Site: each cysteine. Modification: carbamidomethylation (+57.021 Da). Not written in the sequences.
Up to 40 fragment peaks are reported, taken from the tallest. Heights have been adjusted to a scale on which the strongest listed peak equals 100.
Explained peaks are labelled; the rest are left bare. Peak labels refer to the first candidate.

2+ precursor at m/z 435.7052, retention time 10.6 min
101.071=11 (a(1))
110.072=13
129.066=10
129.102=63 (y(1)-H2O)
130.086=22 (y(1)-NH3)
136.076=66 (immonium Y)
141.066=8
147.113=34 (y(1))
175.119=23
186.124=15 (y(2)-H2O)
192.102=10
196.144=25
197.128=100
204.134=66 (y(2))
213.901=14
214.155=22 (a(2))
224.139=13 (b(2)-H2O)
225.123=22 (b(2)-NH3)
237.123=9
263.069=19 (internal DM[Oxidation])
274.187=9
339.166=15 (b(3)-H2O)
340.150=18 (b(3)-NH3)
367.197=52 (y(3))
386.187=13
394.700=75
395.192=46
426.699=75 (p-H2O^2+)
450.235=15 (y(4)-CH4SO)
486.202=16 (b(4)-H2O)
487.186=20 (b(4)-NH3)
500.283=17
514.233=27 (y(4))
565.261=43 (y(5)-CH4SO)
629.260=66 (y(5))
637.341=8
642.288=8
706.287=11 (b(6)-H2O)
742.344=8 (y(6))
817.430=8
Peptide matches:
1. QLDM[Oxidation]YGK [almost certain]
PTMs: oxidation on M4; Calculated mass: 869.3953 Da; Precursor error: +0.6 ppm; Intensity explained: 64%; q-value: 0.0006; Measured neutral mass: 869.396 Da; Residues the ladder does not order: none

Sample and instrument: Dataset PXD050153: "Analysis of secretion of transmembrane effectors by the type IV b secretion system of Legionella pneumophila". The sample material stems from Legionella pneumophila. Enzymatic digestion was performed using trypsin. Fragmentation by HCD; spectra measured on Q Exactive.